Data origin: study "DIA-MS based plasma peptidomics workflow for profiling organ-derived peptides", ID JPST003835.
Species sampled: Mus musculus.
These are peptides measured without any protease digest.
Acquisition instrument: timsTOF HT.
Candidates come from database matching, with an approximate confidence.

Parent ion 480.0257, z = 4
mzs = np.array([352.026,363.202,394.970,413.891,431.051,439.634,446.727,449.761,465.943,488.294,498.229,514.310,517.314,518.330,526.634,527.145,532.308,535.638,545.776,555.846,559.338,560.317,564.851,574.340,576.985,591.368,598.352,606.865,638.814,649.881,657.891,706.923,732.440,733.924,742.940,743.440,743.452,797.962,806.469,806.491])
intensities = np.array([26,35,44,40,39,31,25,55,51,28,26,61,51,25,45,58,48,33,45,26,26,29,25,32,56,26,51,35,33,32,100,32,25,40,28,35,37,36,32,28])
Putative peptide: TGFQAVTGKRAQLRAKAN (strong)
Modified residues: none; Chemical formula: C82H141N29O24; Calculated monoisotopic mass: 1916.0704 Da; Error: +1.7 ppm; Matched intensity: 19%; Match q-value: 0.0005; Taxon: Mus musculus
Annotation: 514.310 [y9++] | 598.352 [y11-NH3++] | 606.865 [y11++] | 706.923 [y13++] | 733.924 [y14-NH3++] | 797.962 [y15-NH3++] | 806.469 [y15++]